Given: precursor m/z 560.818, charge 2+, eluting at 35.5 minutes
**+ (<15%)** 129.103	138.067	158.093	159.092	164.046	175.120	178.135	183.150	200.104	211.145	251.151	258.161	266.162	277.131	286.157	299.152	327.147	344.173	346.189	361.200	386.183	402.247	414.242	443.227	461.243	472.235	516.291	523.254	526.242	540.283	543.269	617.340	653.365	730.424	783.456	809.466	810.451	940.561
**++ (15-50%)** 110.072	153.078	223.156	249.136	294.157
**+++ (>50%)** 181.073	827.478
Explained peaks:
  175.120 y1
  402.247 y3
  516.291 y4
  617.340 y5
  730.424 y6
  827.478 y7
  414.242 y7^2
  940.561 y8
  181.073 b1
  294.157 b2
  158.093 y1-NH3
  809.466 y7-H2O
  810.451 y7-NH3
  153.078 a1
  266.162 a2
  183.150 int(LP-CO)
  211.145 int(LP)
  443.227 int(LTNN)
  540.283 int(PLTNN)
  653.365 int(PLTNNI)
  110.072 immonium H
Peptide: (carb)-HLPLTNNIR, confident
Monoisotopic mass: 1119.6149 Da
Organism: Homo sapiens

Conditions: The origin of the sample is Homo sapiens. Conditions of this sample: clinical group: histologically normal; time: adult; material: heart; extract: basic reversed-phase peptide fractionation; method: basic reversed-phase fractionation, LTQ Orbitrap Velos; fraction: 12. Digestion of the proteins employed trypsin. Fragmented using HCD.